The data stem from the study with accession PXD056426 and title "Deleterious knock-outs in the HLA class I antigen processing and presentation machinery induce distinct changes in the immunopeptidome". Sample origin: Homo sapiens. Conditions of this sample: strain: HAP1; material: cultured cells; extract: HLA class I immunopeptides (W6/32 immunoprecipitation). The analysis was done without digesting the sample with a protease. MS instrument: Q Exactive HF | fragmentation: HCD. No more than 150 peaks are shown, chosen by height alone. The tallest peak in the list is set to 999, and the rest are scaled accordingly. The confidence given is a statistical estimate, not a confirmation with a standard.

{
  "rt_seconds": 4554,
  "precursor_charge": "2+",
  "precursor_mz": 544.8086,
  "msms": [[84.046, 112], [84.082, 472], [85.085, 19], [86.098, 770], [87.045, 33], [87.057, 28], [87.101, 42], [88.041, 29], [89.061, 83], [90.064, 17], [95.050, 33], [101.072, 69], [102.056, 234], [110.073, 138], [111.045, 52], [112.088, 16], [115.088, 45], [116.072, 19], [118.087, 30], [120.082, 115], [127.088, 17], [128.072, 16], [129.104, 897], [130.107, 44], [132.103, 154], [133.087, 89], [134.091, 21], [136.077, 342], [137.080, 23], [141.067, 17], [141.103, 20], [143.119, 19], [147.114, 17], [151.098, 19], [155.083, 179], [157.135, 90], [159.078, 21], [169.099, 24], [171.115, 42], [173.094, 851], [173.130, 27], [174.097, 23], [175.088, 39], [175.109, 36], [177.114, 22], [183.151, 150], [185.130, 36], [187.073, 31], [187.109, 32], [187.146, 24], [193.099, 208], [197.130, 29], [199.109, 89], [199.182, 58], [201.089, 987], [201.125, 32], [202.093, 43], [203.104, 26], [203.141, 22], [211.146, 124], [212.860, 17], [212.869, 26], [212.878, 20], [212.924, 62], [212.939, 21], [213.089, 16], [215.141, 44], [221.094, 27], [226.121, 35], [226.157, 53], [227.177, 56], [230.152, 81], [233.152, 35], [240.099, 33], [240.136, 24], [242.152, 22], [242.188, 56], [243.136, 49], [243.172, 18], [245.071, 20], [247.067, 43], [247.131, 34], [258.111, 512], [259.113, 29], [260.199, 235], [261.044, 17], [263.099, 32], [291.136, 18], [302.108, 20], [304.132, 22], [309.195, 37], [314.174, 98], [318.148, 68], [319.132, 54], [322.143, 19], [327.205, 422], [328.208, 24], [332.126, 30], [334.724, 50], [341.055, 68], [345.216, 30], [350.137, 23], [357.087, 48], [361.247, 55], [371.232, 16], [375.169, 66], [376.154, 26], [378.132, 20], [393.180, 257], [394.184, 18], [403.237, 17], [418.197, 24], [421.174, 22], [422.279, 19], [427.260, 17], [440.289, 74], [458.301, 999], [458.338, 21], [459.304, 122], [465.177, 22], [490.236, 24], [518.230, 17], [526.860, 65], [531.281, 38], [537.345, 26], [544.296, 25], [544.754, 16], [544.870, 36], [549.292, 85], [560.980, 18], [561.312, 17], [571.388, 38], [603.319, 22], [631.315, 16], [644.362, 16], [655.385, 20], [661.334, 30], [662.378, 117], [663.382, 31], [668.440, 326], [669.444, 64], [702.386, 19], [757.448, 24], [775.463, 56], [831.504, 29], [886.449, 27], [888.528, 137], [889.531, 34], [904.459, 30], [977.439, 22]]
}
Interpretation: AEGYPIPTKL (confidence 99%)
PTMs: none
Chemical formula: C51H81N11O15
Precursor neutral mass: 1087.603 Da
Matched peaks: 132.103 y1, 260.199 y2, 361.247 y3, 458.301 y4, 571.388 y5, 668.440 y6, 334.724 y6++, 831.504 y7, 888.528 y8, 201.089 b2, 258.111 b3, 421.174 b4, 518.230 b5, 631.315 b6, 242.188 y2-H2O, 243.172 y2-NH3, 440.289 y4-H2O, 240.099 b3-H2O, 173.094 a2, 393.180 a4, 490.236 a5, 603.319 a6, 159.078 EG-CO internal, 171.115 PT-CO internal, 183.151 PI-CO internal, 187.073 EG internal, 193.099 GY-CO internal, 199.109 PT internal, 211.146 PI internal, 221.094 GY internal, 230.152 TK internal, 309.195 PTK-H2O internal, 318.148 GYP internal, 327.205 PTK internal, 332.126 EGY-H2O internal, 350.137 EGY internal, 537.345 PIPTK internal, 84.046 imm E-H2O, 84.082 imm K-NH3, 86.098 imm L/I, 102.056 imm E, 136.077 imm Y, 85.085 imm K-NH3 M+1, 87.101 imm L/I M+1, 137.080 imm Y M+1, 174.097 a2 M+1, 202.093 b2 M+1, 259.113 b3 M+1, 328.208 PTK internal M+1, 394.184 a4 M+1, 459.304 y4 M+1, 669.444 y6 M+1, 889.531 y8 M+1